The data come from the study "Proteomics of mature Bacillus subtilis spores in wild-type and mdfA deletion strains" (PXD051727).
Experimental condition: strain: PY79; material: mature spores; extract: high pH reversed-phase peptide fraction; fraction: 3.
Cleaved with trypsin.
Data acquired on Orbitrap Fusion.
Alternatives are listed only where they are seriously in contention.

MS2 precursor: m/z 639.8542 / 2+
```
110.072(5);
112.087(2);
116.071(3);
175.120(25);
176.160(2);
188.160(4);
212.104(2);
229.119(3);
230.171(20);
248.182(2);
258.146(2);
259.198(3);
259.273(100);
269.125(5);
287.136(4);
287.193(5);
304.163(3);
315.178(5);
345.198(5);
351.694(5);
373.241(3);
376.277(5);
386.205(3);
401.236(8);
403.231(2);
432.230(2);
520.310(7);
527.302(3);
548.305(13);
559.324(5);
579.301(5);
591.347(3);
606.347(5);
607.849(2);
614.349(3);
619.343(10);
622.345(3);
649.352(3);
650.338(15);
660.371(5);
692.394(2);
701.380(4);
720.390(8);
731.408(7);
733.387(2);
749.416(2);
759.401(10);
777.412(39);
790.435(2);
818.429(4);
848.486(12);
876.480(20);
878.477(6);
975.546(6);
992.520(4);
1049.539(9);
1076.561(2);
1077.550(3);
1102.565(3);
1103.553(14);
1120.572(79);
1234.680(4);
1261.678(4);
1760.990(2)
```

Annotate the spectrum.
112.09 (imm R-NH3), 175.12 (y_1), 230.17 (cleaved tag), 258.15 (int(TGV)), 259.20 (a_1), 287.14 (y_2-NH3), 287.19 (b_1), 304.16 (y_2), 373.24 (a_2), 386.21 (y_3-NH3), 401.24 (b_2), 403.23 (y_3), 520.31 (a_3), 548.31 (b_3), 559.32 (y_5), 591.35 (a_4), 619.34 (b_4), 660.37 (y_6), 692.39 (a_5), 720.39 (b_5), 731.41 (y_7), 749.42 (a_6), 759.40 (b_6-H2O), 777.41 (b_6), 848.49 (a_7), 876.48 (b_7), 878.48 (y_8), 975.55 (b_8), 992.52 (y_9)

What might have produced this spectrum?
- (+229.16)-GNFATGVVER (very high, 99%)

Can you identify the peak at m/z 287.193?
m/z 287.193 is assigned as b_1, that is, the first residue (G), charge 1+.